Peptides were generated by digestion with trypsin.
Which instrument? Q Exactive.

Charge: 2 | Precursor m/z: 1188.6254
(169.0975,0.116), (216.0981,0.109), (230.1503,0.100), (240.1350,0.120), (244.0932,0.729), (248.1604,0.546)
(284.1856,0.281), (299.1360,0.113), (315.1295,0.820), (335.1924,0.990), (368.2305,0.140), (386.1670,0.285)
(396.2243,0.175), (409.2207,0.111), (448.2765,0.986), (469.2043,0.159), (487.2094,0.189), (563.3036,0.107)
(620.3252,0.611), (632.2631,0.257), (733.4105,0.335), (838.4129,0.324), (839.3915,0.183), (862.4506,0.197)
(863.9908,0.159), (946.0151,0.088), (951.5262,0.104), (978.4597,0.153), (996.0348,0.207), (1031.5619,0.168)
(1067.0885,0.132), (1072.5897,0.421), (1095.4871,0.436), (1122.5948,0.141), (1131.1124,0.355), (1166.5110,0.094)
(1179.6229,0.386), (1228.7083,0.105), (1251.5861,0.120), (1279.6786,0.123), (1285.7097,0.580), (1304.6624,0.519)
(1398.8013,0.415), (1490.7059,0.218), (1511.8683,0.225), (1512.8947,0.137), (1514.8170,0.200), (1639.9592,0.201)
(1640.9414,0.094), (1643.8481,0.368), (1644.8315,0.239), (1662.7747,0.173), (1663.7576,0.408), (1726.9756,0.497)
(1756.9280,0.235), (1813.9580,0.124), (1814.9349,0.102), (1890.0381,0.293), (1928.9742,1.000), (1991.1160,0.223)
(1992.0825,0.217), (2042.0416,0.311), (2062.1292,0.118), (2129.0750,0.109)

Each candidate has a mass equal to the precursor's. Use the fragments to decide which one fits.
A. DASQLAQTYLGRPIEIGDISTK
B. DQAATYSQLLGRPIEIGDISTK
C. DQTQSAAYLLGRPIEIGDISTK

Best fit: B
Series b and y, matched ions: 21 for A, 35 for B and 24 for C.

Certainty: 99%
Fragment assignments: 216.0981 a2 | 230.1503 y2-H2O | 244.0932 b2 | 248.1604 y2 | 315.1295 b3 | 335.1924 y3 | 386.1670 b4 | 448.2765 y4 | 469.2043 b5-H2O | 487.2094 b5 | 563.3036 y5 | 620.3252 y6 | 632.2631 b6-H2O | 733.4105 y7 | 862.4506 y8 | 863.9908 y16^2 | 978.4597 b9 | 996.0348 y18^2 | 1031.5619 y19^2 | 1067.0885 y20^2 | 1072.5897 y10 | 1122.5948 y21-NH3^2 | 1131.1124 y21^2 | 1179.6229 p-H2O^2 | 1228.7083 y11 | 1285.7097 y12 | 1304.6624 b12 | 1398.8013 y13 | 1511.8683 y14 | 1514.8170 b14 | 1639.9592 y15 | 1643.8481 b15 | 1726.9756 y16 | 1756.9280 b16 | 1813.9580 b17 | 1890.0381 y17 | 1928.9742 b18 | 1991.1160 y18 | 2042.0416 b19 | 2062.1292 y19 | 2129.0750 b20